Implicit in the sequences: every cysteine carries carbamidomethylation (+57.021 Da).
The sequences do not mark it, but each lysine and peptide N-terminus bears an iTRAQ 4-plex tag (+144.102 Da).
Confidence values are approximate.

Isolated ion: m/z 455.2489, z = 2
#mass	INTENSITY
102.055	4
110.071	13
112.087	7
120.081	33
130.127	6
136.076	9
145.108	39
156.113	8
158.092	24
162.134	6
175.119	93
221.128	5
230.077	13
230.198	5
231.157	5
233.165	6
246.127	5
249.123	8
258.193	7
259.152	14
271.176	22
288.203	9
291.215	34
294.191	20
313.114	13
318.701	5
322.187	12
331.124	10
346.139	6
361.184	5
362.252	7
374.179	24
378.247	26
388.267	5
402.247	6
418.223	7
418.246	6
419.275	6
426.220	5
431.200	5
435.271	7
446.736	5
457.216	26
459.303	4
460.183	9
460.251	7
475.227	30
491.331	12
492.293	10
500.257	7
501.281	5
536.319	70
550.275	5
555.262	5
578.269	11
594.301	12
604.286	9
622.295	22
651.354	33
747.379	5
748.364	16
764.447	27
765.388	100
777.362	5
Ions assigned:
- R-NH3 immonium, 112.087
- F immonium, 120.081
- tag ion, 145.108
- y1-NH3, 158.092
- y1, 175.119
- a2, 231.157
- b2, 259.152
- b3, 374.179
- p-NH3^2+, 446.736
- y4, 536.319
Proposed peptide: GGDLFTR 55%
Measured neutral mass: 908.483 Da

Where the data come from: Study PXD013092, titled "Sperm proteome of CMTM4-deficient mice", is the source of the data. Derived from Mus musculus. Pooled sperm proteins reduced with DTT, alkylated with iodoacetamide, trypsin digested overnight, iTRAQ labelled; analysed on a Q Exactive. Experimental condition: material: sperm; itraq mix: Cmtm4 knockout and wild type. Peptides were produced with trypsin as the protease. These spectra were measured on Q Exactive.